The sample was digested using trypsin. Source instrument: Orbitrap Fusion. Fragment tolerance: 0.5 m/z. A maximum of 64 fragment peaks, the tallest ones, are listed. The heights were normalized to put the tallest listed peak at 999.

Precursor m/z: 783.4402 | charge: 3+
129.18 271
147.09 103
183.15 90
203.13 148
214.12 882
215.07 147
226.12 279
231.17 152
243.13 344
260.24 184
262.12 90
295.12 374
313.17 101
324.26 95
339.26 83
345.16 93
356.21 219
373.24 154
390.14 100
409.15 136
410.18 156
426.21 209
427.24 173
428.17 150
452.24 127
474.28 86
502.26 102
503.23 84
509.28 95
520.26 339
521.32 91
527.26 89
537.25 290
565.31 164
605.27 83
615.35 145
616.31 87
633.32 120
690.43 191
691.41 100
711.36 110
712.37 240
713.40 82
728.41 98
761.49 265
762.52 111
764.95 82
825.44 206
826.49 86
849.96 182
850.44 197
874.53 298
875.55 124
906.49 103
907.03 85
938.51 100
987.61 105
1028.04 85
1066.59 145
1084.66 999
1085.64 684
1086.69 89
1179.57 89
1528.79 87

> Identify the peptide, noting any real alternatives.
FM(+15.99)NQIAVDSNKPILAGIFLLK
Estimated confidence: very high, 99%

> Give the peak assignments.
1084.66: y10; 1085.64: y10 isotope; 295.12: b2; 243.13: y2-NH3; 520.26: y4; 874.53: y8; 537.25: b4; 761.49: y7; 356.21: y3-NH3; 690.43: y6; 260.24: y2; 373.24: y3; 615.35: y5-H2O; 409.15: b3; 875.55: y8 isotope; 762.52: y7 isotope; 987.61: y9; 147.09: y1; 691.41: y6 isotope; 521.32: y4 isotope; 1528.79: y14; 907.03: y17++; 1028.04: y19++; 764.95: y14++

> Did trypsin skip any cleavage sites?
No missed cleavages.

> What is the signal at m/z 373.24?
The ion observed at m/z 373.24 is y3. It represents the last 3 residues (LLK), charge 1+.

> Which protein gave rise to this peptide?
Methylenetetrahydrofolate reductase (Tery_4692, Q10VR8), residues 198 to 218.